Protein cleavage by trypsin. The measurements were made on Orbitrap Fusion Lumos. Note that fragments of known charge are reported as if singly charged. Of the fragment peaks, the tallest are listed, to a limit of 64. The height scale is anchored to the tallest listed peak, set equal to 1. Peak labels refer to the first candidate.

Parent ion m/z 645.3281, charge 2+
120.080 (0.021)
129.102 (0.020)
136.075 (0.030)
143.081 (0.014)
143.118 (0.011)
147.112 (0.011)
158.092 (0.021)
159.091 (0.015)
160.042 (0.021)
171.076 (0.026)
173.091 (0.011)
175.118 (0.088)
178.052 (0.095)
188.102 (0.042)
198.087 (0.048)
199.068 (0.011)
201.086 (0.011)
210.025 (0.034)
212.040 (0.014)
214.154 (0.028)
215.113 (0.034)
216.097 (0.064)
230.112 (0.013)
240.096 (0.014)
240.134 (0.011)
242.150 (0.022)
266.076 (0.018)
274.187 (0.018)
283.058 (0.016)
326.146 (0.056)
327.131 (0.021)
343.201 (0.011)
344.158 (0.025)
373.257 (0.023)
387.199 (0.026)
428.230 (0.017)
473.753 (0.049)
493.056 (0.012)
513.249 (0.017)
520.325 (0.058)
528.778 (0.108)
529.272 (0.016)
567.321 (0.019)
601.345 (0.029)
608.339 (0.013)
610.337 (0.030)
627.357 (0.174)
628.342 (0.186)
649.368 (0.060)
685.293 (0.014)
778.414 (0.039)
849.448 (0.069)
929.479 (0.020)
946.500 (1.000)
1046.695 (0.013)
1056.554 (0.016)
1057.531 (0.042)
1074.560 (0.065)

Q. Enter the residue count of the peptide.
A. Residue count: 11.

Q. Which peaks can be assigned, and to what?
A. 946.50 is y8, 528.78 is y9-H2O²⁺, 175.12 is y1, 849.45 is y7, 1074.56 is y9, 216.10 is b2, 649.37 is y5, 520.33 is y4, 326.15 is b3-H2O, 473.75 is y8²⁺, 198.09 is b2-H2O, 1057.53 is y9-NH3, 188.10 is a2, 778.41 is y6, 344.16 is b3, 373.26 is y3, 327.13 is b3-NH3, 120.08 is immonium F, 158.09 is y1-NH3, 929.48 is y8-NH3, 274.19 is y2, 1056.55 is y9-H2O, 529.27 is y9-NH3²⁺, 230.11 is int TQ, 173.09 is int AE-CO, 201.09 is int AE

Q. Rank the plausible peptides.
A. NTQPAEEFVVR, 99%

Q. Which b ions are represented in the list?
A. b2 and b3.

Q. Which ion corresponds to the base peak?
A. That's y8 at m/z 946.500, in other words the last 8 residues (PAEEFVVR), charge 1+.

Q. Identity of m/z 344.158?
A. The identity of the m/z 344.158 peak is b3: the first 3 residues (NTQ), charge 1+.